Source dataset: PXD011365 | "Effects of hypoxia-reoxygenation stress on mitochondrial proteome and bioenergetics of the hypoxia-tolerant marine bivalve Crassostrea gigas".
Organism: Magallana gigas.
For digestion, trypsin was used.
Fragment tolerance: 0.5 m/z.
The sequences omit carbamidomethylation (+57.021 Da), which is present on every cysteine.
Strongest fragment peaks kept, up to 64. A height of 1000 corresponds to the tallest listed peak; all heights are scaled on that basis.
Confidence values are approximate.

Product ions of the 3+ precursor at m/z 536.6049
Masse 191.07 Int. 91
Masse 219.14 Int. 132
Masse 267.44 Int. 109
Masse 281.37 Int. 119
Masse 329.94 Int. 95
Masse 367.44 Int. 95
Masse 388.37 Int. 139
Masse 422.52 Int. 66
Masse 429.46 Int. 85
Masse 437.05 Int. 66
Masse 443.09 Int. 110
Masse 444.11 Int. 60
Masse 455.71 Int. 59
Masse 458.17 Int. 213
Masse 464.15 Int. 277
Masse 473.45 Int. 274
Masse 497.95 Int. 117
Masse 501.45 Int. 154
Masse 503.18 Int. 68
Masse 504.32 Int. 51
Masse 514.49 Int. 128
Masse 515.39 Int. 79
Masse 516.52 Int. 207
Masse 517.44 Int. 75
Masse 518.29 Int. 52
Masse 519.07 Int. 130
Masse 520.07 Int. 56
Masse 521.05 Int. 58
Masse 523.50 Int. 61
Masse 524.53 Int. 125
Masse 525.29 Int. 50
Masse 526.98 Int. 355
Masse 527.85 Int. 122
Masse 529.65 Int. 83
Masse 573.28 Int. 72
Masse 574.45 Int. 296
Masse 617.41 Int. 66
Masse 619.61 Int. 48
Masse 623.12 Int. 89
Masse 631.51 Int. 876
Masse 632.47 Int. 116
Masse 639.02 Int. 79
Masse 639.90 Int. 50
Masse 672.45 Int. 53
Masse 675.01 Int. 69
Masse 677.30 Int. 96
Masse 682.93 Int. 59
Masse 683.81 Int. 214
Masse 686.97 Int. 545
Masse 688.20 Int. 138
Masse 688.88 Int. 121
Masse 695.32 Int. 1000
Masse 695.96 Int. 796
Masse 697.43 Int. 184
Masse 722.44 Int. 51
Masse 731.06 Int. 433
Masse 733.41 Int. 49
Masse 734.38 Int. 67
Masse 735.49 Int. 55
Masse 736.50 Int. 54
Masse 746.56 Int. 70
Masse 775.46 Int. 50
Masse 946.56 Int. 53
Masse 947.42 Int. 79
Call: FAQNAMGIGSNDKVR
Est. probability: 98%
Modifications: none; Molecular formula: C67H110N22O22S; Calculated monoisotopic mass: 1606.7886 Da; Precursor error: +2.7 ppm
Peak identities: a2 = 191.07, b2 = 219.14, y7++ = 388.37, y13+++ or y9-H2O++ = 464.15, y9++ = 473.45, y11++ = 574.45, y12++ or y5 = 631.51, y13++ = 695.32, y14++ = 731.06, y7 = 775.46